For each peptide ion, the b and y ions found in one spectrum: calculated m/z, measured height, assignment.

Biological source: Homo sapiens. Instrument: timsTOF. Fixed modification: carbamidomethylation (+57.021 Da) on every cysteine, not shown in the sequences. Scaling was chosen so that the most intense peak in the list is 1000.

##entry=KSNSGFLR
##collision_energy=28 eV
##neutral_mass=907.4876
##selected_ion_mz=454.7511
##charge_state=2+
780.400 1000 y7
734.383 415 b7
693.368 898 y6
621.299 669 b6
579.325 941 y5
492.293 415 y4
474.231 652 b5
435.271 398 y3
417.209 881 b4
288.203 76 y2

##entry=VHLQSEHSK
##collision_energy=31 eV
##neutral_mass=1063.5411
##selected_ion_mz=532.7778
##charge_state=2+
965.480 203 y8
918.443 264 b8
828.421 544 y7
715.337 786 y6
694.352 610 b6
587.278 236 y5
565.309 335 b5
500.246 1000 y4
371.204 104 y3
350.219 346 b3
237.135 214 b2

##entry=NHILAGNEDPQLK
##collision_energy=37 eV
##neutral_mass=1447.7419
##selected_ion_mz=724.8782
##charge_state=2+
1197.647 237 y11
1189.560 546 b11
1084.563 784 y10
1061.501 629 b10
971.479 526 y9
964.448 1000 b9
900.442 587 y8
849.421 289 b8
843.421 526 y7
729.378 371 y6
600.335 1000 y5
549.314 722 b5
485.308 464 y4
478.277 485 b4
365.193 670 b3
252.109 866 b2

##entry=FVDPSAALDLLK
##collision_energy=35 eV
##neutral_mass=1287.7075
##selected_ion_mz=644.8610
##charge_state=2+
1142.609 181 b11
1141.646 209 y11
1042.578 657 y10
1029.525 105 b10
927.551 1000 y9
830.498 619 y8
801.414 628 b8
743.466 171 y7
672.429 581 y6
601.392 295 y5
488.308 409 y4
373.281 333 y3
362.171 752 b3

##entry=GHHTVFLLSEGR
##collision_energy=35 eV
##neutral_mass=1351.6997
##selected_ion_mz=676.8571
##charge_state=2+
1158.627 544 y10
1021.568 333 y9
920.520 878 y8
905.499 633 b8
821.452 122 y7
792.415 522 b7
679.331 911 b6
674.383 333 y6
561.299 733 y5
532.263 389 b5
448.215 711 y4
433.194 1000 b4
332.147 656 b3

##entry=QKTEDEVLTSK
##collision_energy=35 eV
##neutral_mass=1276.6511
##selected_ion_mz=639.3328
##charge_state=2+
1021.505 1000 y9
943.473 75 b8
920.457 231 y8
830.389 292 b7
791.415 252 y7
676.388 551 y6
602.278 687 b5
547.345 435 y5
448.277 415 y4
358.208 490 b3
335.193 483 y3
257.161 476 b2

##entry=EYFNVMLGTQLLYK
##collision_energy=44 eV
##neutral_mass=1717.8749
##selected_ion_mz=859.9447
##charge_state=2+
1279.708 70 y11
1165.665 911 y10
1066.597 516 y9
954.439 350 b8
935.556 452 y8
897.417 369 b7
822.472 732 y7
784.333 210 b6
765.451 255 y6
664.403 338 y5
653.293 663 b5
554.225 522 b4
536.344 1000 y4
440.182 611 b3
423.260 548 y3
310.176 713 y2
293.113 860 b2

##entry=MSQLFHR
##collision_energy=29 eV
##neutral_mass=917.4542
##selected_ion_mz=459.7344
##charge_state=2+
787.421 269 y6
700.389 186 y5
572.330 1000 y4
459.246 545 y3
312.178 393 y2

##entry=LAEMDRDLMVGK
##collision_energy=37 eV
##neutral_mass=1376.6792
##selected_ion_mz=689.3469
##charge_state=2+
1264.602 205 y11
1231.581 1000 b11
1193.565 784 y10
1174.559 602 b10
1075.491 727 b9
944.451 659 b8
933.482 523 y8
831.367 216 b7
818.455 659 y7
662.354 239 y6
547.327 727 y5
434.243 534 y4
314.171 125 b3
303.203 682 y3

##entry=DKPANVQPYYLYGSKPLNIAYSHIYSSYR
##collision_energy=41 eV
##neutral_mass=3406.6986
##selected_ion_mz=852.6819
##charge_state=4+
1289.652 173 b11
1198.108 400 y20++
1175.548 327 y9
1117.086 307 b20++
1060.034 480 y18++
1013.505 387 b9
978.502 600 y17++
925.453 307 y7
850.442 267 b8
842.428 520 y14++
788.394 500 y6
753.389 547 b7
675.310 447 y5
625.330 73 b6
588.788 1000 b10++
512.246 727 y4
412.219 900 b4

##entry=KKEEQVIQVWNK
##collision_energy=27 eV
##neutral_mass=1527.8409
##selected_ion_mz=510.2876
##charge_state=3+
886.515 262 y7
855.493 235 b7
787.446 592 y6
742.409 268 b6
700.880 184 y11++
674.362 1000 y5
643.341 604 b5
572.311 257 y9++
546.303 212 y4
515.282 352 b4
447.235 207 y3
394.227 419 y6++
386.240 296 b3
371.708 61 b6++

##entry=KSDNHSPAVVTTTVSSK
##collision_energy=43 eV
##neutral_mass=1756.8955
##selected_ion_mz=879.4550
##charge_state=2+
1437.733 621 b14
1176.647 194 y12
1035.522 435 b10
936.453 93 b9
669.295 1000 b6
622.341 83 y6
582.263 621 b5
521.293 389 y5
321.177 824 y3

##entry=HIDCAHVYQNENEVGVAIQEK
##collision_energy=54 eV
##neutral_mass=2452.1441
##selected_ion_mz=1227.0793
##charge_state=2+
1086.579 391 y10
996.436 511 b8
843.493 1000 y8
833.372 522 b7
744.425 761 y7
734.304 978 b6
687.404 772 y6
588.335 663 y5
517.298 739 y4
404.214 587 y3
366.177 598 b3